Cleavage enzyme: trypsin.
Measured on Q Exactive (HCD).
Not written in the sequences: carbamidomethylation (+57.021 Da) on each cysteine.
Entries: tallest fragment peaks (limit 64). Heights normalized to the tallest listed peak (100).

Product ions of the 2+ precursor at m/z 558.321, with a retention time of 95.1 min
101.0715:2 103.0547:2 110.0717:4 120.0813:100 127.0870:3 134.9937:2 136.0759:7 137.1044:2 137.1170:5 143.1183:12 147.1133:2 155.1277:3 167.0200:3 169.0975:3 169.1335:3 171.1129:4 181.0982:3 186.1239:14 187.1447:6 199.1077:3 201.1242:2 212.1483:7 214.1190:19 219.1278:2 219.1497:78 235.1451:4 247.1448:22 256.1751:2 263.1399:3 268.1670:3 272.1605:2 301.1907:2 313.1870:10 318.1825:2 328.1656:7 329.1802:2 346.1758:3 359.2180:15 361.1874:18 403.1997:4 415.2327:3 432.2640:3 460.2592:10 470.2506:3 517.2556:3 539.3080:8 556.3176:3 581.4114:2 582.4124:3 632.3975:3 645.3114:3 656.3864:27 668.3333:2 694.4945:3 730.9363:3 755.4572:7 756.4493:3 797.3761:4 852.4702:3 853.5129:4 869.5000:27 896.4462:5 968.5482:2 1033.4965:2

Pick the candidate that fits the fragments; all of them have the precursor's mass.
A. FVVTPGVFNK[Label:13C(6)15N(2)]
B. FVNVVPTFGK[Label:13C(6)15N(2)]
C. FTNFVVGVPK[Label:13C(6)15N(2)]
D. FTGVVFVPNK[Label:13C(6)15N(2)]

B. Series b and y, matched ions: 4 for A, 9 for B, 2 for C and 2 for D.

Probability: 99%
Peak assignments: imm F at 120.08; y1-18 at 137.12; y1 at 155.13; internal PT-28 at 171.11; internal PT-18 at 181.10; internal VN-28 at 186.12; internal PT at 199.11; y2 at 212.15; internal VN at 214.12; a2 at 219.15; b2 at 247.14; internal VNV at 313.19; internal PTF-18 at 328.17; internal PTF at 346.18; y3 at 359.22; b3 at 361.19; internal PTFG at 403.20; a4 at 432.26; b4 at 460.26; y5-18 at 539.31; b6 at 656.39; y7 at 755.46; y8-17 at 852.47; y8 at 869.50